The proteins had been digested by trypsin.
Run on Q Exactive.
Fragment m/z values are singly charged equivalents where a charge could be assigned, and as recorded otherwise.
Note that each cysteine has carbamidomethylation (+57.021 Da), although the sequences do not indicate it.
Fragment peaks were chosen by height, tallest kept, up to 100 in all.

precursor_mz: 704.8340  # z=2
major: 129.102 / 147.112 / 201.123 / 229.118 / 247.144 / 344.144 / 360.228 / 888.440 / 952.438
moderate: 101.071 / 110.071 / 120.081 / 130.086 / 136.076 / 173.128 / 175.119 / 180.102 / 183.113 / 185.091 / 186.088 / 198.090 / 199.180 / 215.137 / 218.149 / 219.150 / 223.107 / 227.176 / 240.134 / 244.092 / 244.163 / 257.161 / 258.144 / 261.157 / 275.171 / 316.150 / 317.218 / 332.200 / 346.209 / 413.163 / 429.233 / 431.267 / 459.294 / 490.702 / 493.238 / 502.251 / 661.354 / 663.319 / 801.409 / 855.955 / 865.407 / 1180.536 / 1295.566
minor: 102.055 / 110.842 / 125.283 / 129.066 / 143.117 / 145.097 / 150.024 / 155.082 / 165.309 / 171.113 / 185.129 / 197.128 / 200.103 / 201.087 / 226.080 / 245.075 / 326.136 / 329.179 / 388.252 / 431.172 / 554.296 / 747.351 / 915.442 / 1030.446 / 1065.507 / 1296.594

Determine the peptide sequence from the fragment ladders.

The precursor ion (m/z 704.8340, charge 2+) has a neutral mass of 1407.653 Da.

y series, C-terminal residue first, counted from water plus a proton (19.018):
y1 147.112: +128.094 = K
y2 218.149: +71.037 = A
y3 317.218: +99.069 = V
y4 388.252: +71.034 = A
y(n) 865.407: +477.155 = a stretch of undetermined residues
y(n) 952.438: +87.031 = S
y(n) 1065.507: +113.069 = L/I
y(n) 1180.536: +115.029 = D
y(n) 1295.566: +115.030 = D
End of the y ladder to MH+: 113.09 = L/I

b series, N-terminal end first, starting from the mass of a proton (1.007):
b2 229.118: +228.111 = a gap consistent with D + L/I, or E + V, or M + P
b3 344.144: +115.026 = D

Combined: LDDLS(477.155 Da)AVAK. These steps give only the mass of each gap. I and L are not distinguished.

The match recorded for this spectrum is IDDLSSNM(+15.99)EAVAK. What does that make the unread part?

- SNM(+15.99)E: calculated 477.153, observed 477.155
Its calculated mass is 1407.655 Da, and the precursor gives 1407.653.

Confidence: confident
Marked peaks:
b_3 344.144
y_9 952.438
a_2 201.123
y_1-H2O 129.102
y_1 147.112
y_9-CH4SO 888.440
b_2 229.118
y_8 865.407
y_2 218.149
y_8-CH4SO 801.409
y_1-NH3 130.086
y_3 317.218
y_12 1295.566
a_3 316.150
y_11 1180.536
y_10 1065.507
Imm-E 102.055
y_4 388.252
b_3-H2O 326.136